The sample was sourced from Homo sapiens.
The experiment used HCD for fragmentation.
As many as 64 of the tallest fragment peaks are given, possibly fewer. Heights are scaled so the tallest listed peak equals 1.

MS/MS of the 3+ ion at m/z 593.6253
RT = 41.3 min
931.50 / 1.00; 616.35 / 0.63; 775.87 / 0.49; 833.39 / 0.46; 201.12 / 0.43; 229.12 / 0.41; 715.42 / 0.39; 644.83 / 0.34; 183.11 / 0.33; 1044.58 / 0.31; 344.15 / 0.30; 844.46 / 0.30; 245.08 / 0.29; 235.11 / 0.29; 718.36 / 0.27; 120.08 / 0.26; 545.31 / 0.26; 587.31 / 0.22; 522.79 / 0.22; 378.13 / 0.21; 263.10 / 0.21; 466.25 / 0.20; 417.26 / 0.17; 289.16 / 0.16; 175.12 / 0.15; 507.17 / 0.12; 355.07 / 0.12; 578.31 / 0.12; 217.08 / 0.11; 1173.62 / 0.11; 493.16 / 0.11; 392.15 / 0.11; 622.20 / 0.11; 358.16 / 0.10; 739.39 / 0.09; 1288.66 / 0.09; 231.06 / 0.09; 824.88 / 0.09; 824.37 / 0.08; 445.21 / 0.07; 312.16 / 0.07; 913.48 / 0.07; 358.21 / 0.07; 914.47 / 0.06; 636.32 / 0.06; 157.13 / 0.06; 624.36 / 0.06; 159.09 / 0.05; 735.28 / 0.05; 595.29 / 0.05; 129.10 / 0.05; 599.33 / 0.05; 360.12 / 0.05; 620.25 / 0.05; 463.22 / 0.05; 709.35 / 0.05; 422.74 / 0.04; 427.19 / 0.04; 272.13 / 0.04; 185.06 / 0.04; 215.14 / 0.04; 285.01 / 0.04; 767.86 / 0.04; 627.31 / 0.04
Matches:
- LDDFDELSEVAQKAAQ, probability 0.90
Mods: none
Formula: C76H119N19O30
Calculated mass: 1777.8370 Da
Neutral mass: 1777.854 Da
Residues the ladder does not order: K13-Q16
What each peak is:
931.50,y9
616.35,y6
775.87,y14++
833.39,y15++
201.12,a2
229.12,b2
715.42,y7
644.83,y12++
1044.58,y10
344.15,b3
844.46,y8
718.36,y13++
120.08,Imm-F
545.31,y5
587.31,y11++
522.79,y10++
263.10,internal-DF
466.25,y9++
417.26,y4
578.31,y11-H2O++
1173.62,y11
1288.66,y12
231.06,internal-DD
824.88,y15-NH3++
824.37,y15-H2O++
913.48,y9-H2O
358.21,y7++
914.47,y9-NH3
636.32,y12-NH3++
735.28,b6
599.33,y6-NH3
709.35,y13-H2O++
422.74,y8++